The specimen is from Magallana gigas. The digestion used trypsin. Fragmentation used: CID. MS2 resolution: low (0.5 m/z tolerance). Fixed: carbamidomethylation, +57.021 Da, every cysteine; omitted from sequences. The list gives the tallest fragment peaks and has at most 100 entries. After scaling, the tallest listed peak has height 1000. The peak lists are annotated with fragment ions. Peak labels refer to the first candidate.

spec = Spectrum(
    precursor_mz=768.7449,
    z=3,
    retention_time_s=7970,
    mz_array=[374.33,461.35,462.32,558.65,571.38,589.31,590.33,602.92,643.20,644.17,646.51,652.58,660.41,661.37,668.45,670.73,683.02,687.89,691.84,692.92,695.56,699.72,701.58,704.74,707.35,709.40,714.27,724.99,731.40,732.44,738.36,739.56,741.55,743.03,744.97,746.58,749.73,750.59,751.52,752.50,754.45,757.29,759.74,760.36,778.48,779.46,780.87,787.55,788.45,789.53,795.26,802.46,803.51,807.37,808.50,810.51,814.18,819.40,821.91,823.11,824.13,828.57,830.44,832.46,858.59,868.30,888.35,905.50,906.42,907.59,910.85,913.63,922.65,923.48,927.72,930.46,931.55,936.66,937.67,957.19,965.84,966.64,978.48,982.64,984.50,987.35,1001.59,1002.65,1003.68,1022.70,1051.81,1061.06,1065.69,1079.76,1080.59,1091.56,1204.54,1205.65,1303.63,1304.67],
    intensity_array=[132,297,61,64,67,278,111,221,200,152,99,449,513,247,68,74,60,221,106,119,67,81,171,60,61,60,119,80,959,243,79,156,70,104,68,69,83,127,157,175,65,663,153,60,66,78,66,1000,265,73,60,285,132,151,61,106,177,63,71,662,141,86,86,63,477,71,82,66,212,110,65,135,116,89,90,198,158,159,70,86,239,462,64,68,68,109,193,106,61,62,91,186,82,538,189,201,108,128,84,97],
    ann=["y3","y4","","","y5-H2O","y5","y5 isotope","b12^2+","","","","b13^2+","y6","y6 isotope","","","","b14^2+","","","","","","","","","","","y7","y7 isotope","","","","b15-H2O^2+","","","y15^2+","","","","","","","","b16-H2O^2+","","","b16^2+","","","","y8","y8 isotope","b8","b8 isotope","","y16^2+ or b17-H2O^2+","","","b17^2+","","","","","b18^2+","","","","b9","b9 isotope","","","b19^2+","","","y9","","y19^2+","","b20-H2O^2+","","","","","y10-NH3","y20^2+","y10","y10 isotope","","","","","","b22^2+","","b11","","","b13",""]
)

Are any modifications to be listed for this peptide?
Modifications to report: none.

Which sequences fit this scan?
- LAFTGSTEVGQIVAQAAAQSNLK - 0.99

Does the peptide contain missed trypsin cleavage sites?
None were missed.